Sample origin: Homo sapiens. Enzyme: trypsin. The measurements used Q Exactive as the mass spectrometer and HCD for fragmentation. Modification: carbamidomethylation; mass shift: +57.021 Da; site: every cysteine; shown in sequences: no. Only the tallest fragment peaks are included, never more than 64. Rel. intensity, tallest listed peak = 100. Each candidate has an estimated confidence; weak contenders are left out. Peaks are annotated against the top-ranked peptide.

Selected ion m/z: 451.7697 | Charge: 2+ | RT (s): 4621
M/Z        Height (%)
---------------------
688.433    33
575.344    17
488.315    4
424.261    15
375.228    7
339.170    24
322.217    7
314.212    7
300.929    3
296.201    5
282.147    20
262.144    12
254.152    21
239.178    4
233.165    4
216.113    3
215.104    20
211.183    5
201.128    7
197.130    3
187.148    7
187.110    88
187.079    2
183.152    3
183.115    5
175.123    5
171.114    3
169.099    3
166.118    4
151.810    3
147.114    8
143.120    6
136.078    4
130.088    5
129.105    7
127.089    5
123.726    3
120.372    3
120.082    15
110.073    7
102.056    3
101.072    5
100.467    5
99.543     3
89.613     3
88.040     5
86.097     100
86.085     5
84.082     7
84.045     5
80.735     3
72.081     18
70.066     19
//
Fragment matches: [(147.11, "y(1)"), (262.14, "y(2)"), (375.23, "y(3)"), (488.32, "y(4)"), (575.34, "y(5)"), (688.43, "y(6)"), (215.10, "b(2)"), (129.11, "y(1)-18"), (130.09, "y(1)-17"), (88.04, "a(1)"), (187.11, "a(2)"), (296.20, "int. LSL-18"), (314.21, "int. LSL"), (72.08, "V immonium"), (84.08, "K-17 immonium"), (86.10, "L/I immonium")]
Top hit: DVLSLLDK (near certain)
Mods: none; Molecular formula: C40H71N9O14; Calculated monoisotopic mass: 901.5120 Da; Mass error: +14.2 ppm; Share of listed intensity explained: 58%; Bond coverage: 6 of 7; Protein match: 14-3-3 protein eta (YWHAH, Q04917); Position in protein: 99-106; Protein's organism: Homo sapiens; Stretches of unproven order: D1-V2